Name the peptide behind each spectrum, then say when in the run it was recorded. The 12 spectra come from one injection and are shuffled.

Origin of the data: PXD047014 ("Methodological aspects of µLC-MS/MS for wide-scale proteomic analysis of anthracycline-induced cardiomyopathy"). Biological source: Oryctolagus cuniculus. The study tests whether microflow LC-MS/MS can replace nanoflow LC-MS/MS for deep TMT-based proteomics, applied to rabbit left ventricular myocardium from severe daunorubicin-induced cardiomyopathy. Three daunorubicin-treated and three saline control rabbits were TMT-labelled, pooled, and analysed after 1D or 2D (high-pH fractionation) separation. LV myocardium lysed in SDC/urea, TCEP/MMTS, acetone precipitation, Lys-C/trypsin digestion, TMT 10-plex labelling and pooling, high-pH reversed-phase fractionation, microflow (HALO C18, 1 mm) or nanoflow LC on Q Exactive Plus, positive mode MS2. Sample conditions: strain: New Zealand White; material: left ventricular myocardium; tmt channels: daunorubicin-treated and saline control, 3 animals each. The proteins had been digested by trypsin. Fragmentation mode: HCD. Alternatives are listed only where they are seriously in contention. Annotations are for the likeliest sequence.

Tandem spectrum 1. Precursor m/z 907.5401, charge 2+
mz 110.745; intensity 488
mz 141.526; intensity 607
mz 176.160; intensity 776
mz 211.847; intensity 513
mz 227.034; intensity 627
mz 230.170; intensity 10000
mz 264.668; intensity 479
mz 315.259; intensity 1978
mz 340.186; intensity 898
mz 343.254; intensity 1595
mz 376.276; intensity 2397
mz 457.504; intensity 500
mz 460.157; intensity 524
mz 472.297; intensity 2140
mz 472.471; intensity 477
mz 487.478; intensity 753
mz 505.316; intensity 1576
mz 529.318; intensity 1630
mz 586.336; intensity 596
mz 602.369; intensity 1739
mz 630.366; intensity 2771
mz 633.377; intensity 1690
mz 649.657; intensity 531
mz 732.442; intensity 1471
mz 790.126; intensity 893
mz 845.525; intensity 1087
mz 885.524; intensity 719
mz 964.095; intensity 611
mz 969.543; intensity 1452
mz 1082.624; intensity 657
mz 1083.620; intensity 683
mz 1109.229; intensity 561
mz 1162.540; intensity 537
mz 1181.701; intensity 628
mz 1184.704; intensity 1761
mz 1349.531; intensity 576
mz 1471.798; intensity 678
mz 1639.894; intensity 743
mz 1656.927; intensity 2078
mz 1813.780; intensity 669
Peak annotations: 230.170 tag ion, 630.366 b4, 376.276 y1, 472.297 b2, 315.259 a1, 1184.704 y8, 602.369 a4, 633.377 y3, 529.318 b3, 343.254 b1, 505.316 y2, 732.442 y4, 969.543 b7, 845.525 y5, 340.186 int(PLE), 1083.620 b8 isotope, 1082.624 b8, 1181.701 b9
ID: (+229.16)-IEGTPLEIVQEK(+229.16) (0.99)
Elution time: 204.3 minutes

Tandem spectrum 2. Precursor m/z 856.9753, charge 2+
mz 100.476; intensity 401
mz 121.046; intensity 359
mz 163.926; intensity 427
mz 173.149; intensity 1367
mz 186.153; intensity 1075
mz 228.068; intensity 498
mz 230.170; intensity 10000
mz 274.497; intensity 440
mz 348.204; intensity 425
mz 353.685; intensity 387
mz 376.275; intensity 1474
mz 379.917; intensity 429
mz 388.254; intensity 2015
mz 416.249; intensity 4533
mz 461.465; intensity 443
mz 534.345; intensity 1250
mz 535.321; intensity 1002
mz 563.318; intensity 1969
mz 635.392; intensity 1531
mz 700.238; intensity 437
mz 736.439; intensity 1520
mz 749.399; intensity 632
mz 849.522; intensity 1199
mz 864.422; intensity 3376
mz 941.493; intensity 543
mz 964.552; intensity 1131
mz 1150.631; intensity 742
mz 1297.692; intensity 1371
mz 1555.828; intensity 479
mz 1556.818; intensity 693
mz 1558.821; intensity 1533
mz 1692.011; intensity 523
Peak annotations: 230.170 tag ion, 416.249 b1, 864.422 b4, 388.254 a1, 563.318 b2, 635.392 y4, 736.439 y5, 376.275 y1, 1297.692 y9, 534.345 y3, 849.522 y6, 964.552 y7, 535.321 a2, 1150.631 y8, 749.399 b3
ID: (+229.16)-WFWDLTTGTK(+229.16) (0.99)
Elution time: 234.4 minutes

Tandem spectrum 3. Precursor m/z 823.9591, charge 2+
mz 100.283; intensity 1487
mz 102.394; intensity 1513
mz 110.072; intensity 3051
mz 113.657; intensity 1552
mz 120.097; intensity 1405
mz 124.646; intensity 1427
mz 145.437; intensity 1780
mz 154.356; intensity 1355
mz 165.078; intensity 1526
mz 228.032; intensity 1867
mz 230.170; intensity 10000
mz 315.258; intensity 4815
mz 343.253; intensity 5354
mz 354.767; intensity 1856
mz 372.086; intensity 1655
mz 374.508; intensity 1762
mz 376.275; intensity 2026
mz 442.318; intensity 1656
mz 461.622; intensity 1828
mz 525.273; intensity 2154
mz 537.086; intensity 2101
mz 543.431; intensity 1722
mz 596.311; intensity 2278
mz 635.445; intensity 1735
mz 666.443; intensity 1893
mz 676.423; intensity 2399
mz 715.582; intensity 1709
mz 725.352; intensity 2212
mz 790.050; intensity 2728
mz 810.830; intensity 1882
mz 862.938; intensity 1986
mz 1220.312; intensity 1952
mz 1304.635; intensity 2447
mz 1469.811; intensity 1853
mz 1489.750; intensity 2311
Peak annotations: 230.170 tag ion, 343.253 b1, 315.258 a1, 676.423 b4, 596.311 y3, 725.352 y4, 525.273 y2, 376.275 y1
ID: (+229.16)-IIGYFVEAC(+45.99)K(+229.16) (0.99)
Elution time: 247.2 minutes

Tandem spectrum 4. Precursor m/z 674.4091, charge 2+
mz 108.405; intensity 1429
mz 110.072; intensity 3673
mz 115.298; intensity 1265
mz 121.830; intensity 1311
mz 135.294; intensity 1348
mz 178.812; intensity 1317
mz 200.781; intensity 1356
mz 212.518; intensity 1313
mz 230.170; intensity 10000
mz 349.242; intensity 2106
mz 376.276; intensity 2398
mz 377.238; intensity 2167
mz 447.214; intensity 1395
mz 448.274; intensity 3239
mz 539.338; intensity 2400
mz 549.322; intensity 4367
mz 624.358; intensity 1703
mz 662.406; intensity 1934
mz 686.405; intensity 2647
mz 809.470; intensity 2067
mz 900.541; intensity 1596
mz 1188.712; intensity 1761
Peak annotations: 230.170 tag ion, 549.322 b3, 448.274 b2, 686.405 y3, 539.338 y2, 376.276 y1, 377.238 b1, 349.242 a1, 809.470 b5, 662.406 b4, 900.541 y5
ID: (+229.16)-FATIFYK(+229.16) (0.99)
Elution time: 205.4 minutes

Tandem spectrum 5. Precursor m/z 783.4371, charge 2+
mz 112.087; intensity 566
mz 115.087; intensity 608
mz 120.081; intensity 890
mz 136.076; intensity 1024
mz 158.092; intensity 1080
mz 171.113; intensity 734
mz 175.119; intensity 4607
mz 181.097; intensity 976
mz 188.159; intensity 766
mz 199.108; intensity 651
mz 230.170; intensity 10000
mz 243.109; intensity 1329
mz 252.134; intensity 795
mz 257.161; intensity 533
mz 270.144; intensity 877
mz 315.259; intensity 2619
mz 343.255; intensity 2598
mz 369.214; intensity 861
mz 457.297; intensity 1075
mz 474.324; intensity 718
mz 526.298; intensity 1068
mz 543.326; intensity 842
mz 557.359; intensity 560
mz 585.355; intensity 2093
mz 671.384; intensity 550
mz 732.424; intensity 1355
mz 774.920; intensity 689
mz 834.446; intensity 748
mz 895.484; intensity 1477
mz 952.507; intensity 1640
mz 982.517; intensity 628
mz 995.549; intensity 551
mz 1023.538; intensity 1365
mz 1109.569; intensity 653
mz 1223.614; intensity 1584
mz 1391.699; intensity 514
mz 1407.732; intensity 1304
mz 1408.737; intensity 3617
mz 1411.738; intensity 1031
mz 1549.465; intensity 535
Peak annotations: 230.170 tag ion, 175.119 y1, 315.259 a1, 343.255 b1, 585.355 b3, 952.507 b6, 1223.614 y11, 895.484 b5, 1023.538 b7, 732.424 b4, 243.109 int(NQ), 158.092 y1-NH3, 457.297 b2, 526.298 y5-NH3, 136.076 immonium Y, 181.097 int(PT-H2O), 120.081 immonium F, 270.144 int(APT), 369.214 int(PTAV), 543.326 y5, 252.134 int(APT-H2O), 834.446 y8, 171.113 int(AV), 774.920 p-NH3 2+, 1109.569 y10, 199.108 int(PT), 112.087 immonium R-NH3, 557.359 a3, 995.549 a7, 671.384 y7, 257.161 y2-NH3
ID: (+229.16)-INQFYGAPTAVR (0.99)
Elution time: 155.6 minutes

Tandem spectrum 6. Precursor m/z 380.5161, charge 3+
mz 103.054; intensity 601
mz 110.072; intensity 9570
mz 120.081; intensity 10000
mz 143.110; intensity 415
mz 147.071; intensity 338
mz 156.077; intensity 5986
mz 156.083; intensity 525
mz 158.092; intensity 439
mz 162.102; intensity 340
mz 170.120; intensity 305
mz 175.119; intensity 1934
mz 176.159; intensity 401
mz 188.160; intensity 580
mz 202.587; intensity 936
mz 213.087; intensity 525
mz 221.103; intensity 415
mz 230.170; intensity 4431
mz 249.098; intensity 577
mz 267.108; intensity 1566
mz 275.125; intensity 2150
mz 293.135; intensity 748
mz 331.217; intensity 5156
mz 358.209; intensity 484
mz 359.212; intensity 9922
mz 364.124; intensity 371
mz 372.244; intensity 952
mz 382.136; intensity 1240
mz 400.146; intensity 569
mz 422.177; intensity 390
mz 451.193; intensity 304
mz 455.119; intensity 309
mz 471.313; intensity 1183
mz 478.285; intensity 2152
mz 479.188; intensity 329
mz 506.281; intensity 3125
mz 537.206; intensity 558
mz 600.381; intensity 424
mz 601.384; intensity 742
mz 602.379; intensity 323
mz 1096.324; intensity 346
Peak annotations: 120.081 immonium F, 359.212 b1, 110.072 immonium H, 156.077 y1, 331.217 a1, 230.170 tag ion, 506.281 b2, 478.285 a2, 275.125 y2-H2O, 267.108 int(EH), 382.136 int(DEH), 202.587 y3-H2O 2+, 293.135 y2, 249.098 int(EH-H2O), 537.206 y4, 213.087 int(PD), 422.177 y3, 364.124 int(DEH-H2O), 147.071 y2 2+, 479.188 int(PDEH)
ID: (+229.16)-EFPDEHH (0.99)
Elution time: 68.6 minutes

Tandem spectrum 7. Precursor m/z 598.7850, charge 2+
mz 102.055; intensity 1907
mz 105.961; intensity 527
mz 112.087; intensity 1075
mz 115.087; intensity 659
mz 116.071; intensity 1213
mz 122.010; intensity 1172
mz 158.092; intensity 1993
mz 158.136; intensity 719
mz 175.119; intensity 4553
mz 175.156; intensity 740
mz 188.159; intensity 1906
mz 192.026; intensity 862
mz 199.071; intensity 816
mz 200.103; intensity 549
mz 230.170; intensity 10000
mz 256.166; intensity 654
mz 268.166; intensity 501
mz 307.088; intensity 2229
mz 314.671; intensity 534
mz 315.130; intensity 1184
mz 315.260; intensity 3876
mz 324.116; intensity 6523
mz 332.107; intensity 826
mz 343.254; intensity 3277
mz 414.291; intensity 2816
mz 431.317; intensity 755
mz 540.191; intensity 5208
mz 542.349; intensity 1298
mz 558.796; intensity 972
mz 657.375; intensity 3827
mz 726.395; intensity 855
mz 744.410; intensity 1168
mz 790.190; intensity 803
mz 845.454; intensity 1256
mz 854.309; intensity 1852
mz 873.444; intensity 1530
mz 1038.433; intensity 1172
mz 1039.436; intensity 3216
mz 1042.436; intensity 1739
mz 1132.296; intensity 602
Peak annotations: 230.170 tag ion, 324.116 y2, 540.191 y4, 175.119 y1, 315.260 a1, 657.375 b4, 343.254 b1, 414.291 b2, 307.088 y2-NH3, 158.092 y1-NH3, 102.055 immonium E, 854.309 y7, 873.444 b6, 542.349 b3, 845.454 a6, 315.130 int(AQD), 744.410 b5, 112.087 immonium R-NH3, 726.395 b5-H2O, 332.107 int(DSE), 200.103 int(AQ)
ID: (+229.16)-IAQDSEC(+45.99)R (0.99)
Elution time: 93.2 minutes

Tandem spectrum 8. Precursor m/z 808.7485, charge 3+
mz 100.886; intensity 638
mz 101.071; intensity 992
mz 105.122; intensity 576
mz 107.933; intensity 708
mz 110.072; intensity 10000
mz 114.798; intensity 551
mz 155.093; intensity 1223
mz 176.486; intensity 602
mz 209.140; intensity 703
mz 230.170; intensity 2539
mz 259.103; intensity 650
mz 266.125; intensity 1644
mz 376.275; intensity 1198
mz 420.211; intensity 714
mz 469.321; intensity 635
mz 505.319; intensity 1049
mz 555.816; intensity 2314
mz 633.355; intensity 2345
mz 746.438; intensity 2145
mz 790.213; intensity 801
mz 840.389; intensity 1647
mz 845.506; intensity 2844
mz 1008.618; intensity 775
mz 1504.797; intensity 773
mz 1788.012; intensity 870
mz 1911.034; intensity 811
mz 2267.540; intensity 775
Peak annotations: 110.072 immonium H, 845.506 b5, 230.170 tag ion, 633.355 b3, 555.816 b7 2+, 746.438 b4, 840.389 y4, 266.125 int(HQ), 376.275 y1, 505.319 y2, 101.071 immonium Q
ID: (+229.16)-FQQLVHQMTELC(+45.99)WEK(+229.16) (0.99)
Elution time: 254.0 minutes

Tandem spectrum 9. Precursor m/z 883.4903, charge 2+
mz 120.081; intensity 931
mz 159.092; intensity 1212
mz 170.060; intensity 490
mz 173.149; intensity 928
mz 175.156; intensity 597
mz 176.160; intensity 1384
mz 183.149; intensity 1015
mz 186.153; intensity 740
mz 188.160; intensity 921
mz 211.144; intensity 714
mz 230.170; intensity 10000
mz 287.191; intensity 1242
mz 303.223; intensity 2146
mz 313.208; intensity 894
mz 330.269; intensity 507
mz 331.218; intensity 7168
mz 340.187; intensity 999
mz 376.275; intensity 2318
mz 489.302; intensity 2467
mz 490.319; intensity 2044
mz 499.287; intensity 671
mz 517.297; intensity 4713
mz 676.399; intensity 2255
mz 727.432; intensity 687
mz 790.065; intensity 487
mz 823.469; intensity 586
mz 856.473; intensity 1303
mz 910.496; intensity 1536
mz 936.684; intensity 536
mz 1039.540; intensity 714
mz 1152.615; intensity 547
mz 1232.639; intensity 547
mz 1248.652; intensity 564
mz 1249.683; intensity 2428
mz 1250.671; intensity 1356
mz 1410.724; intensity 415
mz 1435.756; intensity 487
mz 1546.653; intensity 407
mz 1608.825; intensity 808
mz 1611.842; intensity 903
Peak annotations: 230.170 tag ion, 331.218 b1, 517.297 b2, 489.302 a2, 1249.683 y8, 376.275 y1, 676.399 y3, 303.223 a1, 490.319 y2, 910.496 y5, 856.473 b5, 159.092 immonium W, 183.149 int(PL-CO), 340.187 int(PLE), 120.081 immonium F, 1039.540 y6, 211.144 int(PL), 727.432 b4, 499.287 b2-H2O, 823.469 y4, 1152.615 y7, 1232.639 y8-NH3, 1435.756 y9
ID: (+229.16)-TWPLESFWNK(+229.16) (0.99)
Elution time: 237.2 minutes

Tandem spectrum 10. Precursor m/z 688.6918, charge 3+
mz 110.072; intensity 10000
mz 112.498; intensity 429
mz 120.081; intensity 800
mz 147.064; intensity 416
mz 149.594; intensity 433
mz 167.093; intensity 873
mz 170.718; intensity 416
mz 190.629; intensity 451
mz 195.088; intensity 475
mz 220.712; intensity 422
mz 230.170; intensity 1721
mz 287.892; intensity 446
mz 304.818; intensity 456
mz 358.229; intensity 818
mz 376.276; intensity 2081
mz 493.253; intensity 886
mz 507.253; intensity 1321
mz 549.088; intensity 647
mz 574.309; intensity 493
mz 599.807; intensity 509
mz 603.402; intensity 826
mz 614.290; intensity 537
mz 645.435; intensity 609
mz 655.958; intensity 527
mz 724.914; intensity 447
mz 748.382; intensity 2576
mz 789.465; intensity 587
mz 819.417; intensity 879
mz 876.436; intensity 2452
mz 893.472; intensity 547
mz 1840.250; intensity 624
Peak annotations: 110.072 immonium H, 748.382 b4, 876.436 b6, 376.276 y1, 230.170 tag ion, 507.253 b7 2+, 819.417 b5, 167.093 int(GH-CO), 603.402 y3, 358.229 b1, 120.081 immonium F, 789.465 y5, 195.088 int(GH)
ID: (+229.16)-QFQDAGHFDADNIK(+229.16) (0.99)
Elution time: 147.1 minutes

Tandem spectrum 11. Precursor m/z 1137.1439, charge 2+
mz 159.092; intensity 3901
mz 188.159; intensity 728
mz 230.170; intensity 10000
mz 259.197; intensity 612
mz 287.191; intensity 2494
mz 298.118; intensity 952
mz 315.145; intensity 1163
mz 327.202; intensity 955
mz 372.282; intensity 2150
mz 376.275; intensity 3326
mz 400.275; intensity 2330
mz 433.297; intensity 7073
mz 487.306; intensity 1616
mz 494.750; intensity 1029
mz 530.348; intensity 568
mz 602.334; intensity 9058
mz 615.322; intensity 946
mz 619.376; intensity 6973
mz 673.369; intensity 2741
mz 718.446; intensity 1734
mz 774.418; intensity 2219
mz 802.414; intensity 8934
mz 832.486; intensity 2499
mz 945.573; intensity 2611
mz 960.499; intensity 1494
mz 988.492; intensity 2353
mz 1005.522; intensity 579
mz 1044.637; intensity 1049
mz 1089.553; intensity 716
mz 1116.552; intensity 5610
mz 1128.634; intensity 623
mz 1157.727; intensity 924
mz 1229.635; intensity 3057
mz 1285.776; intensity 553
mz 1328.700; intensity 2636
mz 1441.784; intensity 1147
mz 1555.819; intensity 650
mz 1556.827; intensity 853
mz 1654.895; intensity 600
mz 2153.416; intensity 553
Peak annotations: 230.170 tag ion, 602.334 b4, 802.414 b6, 433.297 y2, 619.376 y3, 1116.552 b8, 159.092 immonium W, 376.275 y1, 1229.635 b9, 673.369 b5, 1328.700 b10, 945.573 y6, 832.486 y5, 287.191 b1, 988.492 b7, 400.275 b2, 774.418 a6, 372.282 a2, 718.446 y4, 487.306 b3, 960.499 a7, 315.145 int(WQ), 1441.784 b11, 1044.637 y7, 327.202 int(VLN), 1157.727 y8, 1556.827 b12 isotope, 1555.819 b12, 1128.634 p-NH3 2+, 259.197 a1, 1654.895 b13, 1285.776 y9
ID: (+229.16)-GLSDAEWQLVLNVWGK(+229.16) (0.99)
Elution time: 250.6 minutes

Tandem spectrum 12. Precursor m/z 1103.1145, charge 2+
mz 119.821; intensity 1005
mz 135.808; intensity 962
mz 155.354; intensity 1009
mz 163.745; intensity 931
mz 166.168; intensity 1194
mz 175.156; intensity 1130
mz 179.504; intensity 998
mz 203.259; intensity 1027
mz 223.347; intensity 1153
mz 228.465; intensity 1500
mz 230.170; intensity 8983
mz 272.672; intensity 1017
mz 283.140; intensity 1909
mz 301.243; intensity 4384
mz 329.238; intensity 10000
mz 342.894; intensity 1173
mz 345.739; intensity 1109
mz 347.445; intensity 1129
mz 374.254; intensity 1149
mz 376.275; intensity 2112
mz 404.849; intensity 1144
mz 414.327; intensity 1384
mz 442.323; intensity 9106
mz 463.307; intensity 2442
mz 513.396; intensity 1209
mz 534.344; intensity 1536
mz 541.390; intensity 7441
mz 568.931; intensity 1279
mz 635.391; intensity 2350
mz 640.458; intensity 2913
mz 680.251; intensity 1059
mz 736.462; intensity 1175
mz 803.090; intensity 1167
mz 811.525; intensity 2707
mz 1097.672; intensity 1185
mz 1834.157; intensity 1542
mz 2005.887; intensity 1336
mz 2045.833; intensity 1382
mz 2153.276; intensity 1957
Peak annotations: 329.238 b1, 442.323 b2, 230.170 tag ion, 541.390 b3, 301.243 a1, 640.458 b4, 811.525 b6, 463.307 y2, 635.391 y4, 376.275 y1, 283.140 int(NPA), 534.344 y3, 414.327 a2, 513.396 a3
ID: (+229.16)-VIVVGNPANTNC(+45.99)LTASK(+229.16) (0.99)
Elution time: 204.1 minutes